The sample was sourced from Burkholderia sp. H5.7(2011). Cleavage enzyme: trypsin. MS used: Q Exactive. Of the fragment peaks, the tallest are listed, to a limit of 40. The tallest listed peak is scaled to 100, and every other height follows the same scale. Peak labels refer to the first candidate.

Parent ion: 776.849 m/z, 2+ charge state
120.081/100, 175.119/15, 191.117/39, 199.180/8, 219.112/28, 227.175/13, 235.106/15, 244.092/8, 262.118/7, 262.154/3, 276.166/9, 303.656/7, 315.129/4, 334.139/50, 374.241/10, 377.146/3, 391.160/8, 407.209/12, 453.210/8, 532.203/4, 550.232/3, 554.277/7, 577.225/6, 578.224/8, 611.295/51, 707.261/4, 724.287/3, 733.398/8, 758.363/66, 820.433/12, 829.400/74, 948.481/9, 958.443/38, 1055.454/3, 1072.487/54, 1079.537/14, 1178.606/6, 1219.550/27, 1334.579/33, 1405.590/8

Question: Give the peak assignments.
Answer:
* 175.119 = y1
* 276.166 = y2
* 407.209 = y3
* 554.277 = y4
* 611.295 = y5
* 758.363 = y6
* 829.400 = y7
* 958.443 = y8
* 1072.487 = y9
* 1219.550 = y10
* 1334.579 = y11
* 219.112 = b2
* 334.139 = b3
* 724.287 = b6
* 1055.454 = y9-NH3
* 578.224 = b5-NH3
* 707.261 = b6-NH3
* 191.117 = a2
* 244.092 = int NE
* 262.118 = int FN
* 315.129 = int NEA
* 377.146 = int DFN
* 391.160 = int FNE
* 120.081 = imm F

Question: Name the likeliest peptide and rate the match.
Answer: FADFNEAFGFMTR (99%)

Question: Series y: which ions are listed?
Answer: y1, y2, y3, y4, y5, y6, y7, y8, y9, y10 and y11.

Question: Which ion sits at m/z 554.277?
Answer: The peak at m/z 554.277 belongs to y4, i.e. the last 4 residues (FMTR), charge 1+.

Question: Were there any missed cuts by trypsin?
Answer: No, none.